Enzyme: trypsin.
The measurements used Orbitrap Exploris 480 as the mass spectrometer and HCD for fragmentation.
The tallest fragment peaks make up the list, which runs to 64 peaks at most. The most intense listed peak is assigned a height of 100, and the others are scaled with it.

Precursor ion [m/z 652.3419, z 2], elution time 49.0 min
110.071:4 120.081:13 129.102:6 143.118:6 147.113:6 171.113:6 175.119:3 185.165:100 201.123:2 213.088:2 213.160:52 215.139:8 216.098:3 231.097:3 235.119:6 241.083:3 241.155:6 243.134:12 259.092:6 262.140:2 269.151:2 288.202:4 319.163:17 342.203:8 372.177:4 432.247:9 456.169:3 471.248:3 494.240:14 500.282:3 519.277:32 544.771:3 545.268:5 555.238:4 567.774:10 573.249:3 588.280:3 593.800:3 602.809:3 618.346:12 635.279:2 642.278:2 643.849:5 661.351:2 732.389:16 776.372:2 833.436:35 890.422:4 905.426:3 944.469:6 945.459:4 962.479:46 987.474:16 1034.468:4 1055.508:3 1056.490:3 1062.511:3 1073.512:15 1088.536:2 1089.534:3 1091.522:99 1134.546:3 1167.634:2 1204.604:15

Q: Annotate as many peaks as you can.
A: 129.102 [y1-H2O]; 143.118 [internal-LG-CO]; 147.113 [y1]; 171.113 [internal-LG]; 185.165 [a2]; 201.123 [internal-SL]; 213.088 [internal-ET-H2O]; 213.160 [b2]; 215.139 [internal-LE-CO]; 216.098 [internal-TN]; 231.097 [internal-ET]; 241.083 [internal-EE-H2O]; 243.134 [internal-LE]; 259.092 [internal-EE]; 262.140 [y2]; 319.163 [y3]; 342.203 [b3]; 372.177 [internal-LEE]; 432.247 [y4]; 471.248 [b4]; 519.277 [y5]; 593.800 [y11-H2O²⁺]; 602.809 [y11²⁺]; 618.346 [y6]; 732.389 [y7]; 833.436 [y8]; 944.469 [y9-H2O]; 945.459 [y9-NH3]; 962.479 [y9]; 1073.512 [y10-H2O]; 1091.522 [y10]; 1204.604 [y11]

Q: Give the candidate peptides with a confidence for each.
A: VLEETNVSLGDK [99%]

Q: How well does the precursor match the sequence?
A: Calc. m/z 652.3406, error +1.9 ppm.

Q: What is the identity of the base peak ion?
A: The annotation at m/z 185.165 is a2, which stands for the first 2 residues (VL), charge 1+, minus CO.

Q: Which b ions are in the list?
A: b2, b3 and b4.